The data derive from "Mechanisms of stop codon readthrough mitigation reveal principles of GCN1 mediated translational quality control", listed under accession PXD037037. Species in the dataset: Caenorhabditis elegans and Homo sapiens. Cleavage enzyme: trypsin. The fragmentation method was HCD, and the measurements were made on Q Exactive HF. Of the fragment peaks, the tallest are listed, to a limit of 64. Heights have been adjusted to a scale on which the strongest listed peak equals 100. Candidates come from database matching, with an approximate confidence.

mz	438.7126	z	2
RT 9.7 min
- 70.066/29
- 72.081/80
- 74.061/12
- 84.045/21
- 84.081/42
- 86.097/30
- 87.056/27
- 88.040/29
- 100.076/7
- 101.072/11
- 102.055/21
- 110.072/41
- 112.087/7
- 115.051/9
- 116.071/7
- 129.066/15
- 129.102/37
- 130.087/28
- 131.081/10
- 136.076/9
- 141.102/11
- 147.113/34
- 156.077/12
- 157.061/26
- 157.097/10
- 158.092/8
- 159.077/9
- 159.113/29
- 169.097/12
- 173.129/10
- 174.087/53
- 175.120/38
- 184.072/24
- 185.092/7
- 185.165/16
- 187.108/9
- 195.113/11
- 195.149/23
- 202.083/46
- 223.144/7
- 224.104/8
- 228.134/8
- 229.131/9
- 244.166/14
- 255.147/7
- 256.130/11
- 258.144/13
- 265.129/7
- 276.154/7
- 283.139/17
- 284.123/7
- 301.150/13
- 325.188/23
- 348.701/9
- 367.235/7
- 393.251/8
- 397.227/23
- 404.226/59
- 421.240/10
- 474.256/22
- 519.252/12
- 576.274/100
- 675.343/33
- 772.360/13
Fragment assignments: 175.120 -> y1 +R | 404.226 -> y4 +SAA | 519.252 -> y5 +D | 576.274 -> y6 +G | 675.343 -> y7 +V | 202.083 -> b2 +NS | 301.150 -> b3 +V | 158.092 -> y1-NH3 | 229.131 -> y2-NH3 | 184.072 -> b2-H2O | 283.139 -> b3-H2O | 284.123 -> b3-NH3 | 87.056 -> a1 | 174.087 -> a2 | 129.102 -> internal VG-CO | 131.081 -> internal SA-CO | 157.097 -> internal VG | 159.077 -> internal SA | 159.113 -> internal SV-CO | 169.097 -> internal SV-H2O | 187.108 -> internal SV | 72.081 -> imm V | 88.040 -> imm D | 112.087 -> imm R-NH3
Sequences that fit:
1. NSVGDSAAR (0.99)
Error: +1.1 ppm; Share of listed intensity explained: 52%; Cleavages seen: 5 of 8; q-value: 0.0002; Protein match: Neuroglian (sax-7, Q53U87); Observed mass: 875.411 Da; Order not fixed by the main ion series: N1-S2, S6-A8